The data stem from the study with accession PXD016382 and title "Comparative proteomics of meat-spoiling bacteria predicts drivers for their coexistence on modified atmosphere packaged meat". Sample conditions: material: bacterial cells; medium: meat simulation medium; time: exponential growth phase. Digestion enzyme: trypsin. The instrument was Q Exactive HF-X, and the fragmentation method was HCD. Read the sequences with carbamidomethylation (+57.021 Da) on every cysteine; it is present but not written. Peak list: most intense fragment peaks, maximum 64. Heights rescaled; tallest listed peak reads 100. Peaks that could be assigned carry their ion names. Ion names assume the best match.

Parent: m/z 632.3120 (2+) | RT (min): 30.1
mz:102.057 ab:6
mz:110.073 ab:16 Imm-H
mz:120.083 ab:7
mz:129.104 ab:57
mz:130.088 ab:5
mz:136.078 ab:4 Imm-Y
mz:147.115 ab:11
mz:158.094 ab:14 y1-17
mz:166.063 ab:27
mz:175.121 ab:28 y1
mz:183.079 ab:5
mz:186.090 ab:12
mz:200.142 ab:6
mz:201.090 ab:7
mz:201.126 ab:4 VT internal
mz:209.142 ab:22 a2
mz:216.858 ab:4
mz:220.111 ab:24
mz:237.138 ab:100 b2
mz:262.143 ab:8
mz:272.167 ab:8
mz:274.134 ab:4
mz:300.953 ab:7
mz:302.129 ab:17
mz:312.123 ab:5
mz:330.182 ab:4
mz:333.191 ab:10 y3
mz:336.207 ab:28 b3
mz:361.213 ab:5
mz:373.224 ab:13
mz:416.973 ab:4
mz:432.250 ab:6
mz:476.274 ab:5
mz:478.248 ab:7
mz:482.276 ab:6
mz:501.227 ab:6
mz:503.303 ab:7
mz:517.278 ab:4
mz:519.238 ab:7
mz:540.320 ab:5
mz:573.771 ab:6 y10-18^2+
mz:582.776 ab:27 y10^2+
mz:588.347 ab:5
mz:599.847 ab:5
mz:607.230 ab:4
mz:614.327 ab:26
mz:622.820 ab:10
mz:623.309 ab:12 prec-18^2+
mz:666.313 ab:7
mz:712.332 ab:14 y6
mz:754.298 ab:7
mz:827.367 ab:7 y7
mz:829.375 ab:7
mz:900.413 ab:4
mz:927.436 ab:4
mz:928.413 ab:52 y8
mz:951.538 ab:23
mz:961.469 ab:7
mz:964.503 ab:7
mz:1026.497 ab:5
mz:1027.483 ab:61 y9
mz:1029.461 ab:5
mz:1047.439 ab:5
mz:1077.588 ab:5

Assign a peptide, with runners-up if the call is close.
1) VHVTDYTN(deam)ASR (confidence 0.95)